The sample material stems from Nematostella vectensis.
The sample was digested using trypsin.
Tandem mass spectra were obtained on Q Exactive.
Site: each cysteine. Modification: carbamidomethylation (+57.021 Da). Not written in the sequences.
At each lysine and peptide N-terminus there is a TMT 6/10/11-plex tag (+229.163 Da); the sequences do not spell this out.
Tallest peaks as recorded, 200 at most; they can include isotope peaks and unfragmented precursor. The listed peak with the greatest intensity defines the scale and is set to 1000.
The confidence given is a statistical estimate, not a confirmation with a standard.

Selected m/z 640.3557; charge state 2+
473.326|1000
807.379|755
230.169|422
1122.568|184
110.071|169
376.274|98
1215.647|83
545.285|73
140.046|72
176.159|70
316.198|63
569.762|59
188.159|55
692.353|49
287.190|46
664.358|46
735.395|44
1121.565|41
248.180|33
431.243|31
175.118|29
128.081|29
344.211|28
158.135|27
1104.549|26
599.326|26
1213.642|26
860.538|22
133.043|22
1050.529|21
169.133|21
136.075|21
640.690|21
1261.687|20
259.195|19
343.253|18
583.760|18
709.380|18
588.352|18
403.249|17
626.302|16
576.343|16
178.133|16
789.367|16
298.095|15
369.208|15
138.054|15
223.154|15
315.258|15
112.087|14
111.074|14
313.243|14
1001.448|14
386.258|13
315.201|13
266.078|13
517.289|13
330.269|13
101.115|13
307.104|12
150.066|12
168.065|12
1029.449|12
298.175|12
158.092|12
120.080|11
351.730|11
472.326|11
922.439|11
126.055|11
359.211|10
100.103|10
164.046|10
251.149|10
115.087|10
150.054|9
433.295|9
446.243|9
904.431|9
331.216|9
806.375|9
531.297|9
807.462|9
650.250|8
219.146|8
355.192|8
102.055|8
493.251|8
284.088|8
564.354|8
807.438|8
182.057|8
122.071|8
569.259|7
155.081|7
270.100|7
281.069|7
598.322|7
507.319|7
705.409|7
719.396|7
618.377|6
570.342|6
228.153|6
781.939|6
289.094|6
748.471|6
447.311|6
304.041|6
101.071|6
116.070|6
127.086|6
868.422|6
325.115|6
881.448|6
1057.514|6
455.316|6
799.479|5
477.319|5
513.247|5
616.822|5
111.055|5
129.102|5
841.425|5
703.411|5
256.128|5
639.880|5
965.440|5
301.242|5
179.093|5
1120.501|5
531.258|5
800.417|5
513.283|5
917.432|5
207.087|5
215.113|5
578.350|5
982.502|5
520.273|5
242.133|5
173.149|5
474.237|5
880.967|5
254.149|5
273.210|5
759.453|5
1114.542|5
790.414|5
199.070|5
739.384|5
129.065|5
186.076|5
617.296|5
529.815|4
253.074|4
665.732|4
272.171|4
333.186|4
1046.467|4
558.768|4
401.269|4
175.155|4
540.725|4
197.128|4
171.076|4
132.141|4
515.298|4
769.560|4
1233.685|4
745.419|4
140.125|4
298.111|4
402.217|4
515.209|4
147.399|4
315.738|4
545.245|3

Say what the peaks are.
376.274	y1 +K
473.326	y2 +P
588.352	y3 +D
287.190	b1 +G
344.211	b2 +G
431.243	b3 +S
545.285	b4 +N
692.353	b5 +F
807.379	b6 +D
904.431	b7 +P
455.316	y2-H2O
570.342	y3-H2O
359.211	y4-H2O++
789.367	b6-H2O
259.195	a1
403.249	a3
517.289	a4
664.358	a5
120.080	imm(F)
230.169	whole tag

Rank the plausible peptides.
1) GGSNFDPK - firm, 98%